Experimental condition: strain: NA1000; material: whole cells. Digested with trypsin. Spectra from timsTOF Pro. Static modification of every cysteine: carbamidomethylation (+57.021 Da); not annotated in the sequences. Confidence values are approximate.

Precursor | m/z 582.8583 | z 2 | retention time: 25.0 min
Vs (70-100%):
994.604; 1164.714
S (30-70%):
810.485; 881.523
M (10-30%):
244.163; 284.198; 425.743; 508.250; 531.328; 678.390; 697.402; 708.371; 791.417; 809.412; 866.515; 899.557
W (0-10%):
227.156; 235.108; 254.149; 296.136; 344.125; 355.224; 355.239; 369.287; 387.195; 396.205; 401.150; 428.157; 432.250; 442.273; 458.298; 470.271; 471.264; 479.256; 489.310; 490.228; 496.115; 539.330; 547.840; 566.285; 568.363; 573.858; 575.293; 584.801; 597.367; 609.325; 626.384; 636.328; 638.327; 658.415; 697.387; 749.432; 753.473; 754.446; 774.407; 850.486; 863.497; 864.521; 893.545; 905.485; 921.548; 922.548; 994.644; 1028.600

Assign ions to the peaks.
* 244.163 = y2
* 284.198 = b3
* 355.239 = b4
* 432.250 = y8-H2O++
* 470.271 = internal AIER
* 568.363 = y5
* 573.858 = precursor-H2O++
* 597.367 = b6
* 697.402 = y6
* 753.473 = b7
* 810.485 = y7
* 863.497 = y8-H2O
* 881.523 = y8
* 921.548 = b9
* 994.604 = y9
* 1164.714 = precursor

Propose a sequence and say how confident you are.
AVIAIERPAPK 99%

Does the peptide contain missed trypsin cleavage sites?
None present.

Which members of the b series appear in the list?
b3, b4, b6, b7 and b9.

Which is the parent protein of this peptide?
Cyclase homology domain protein (CCNA_01481, A0A0H3C870), residues 383 to 393.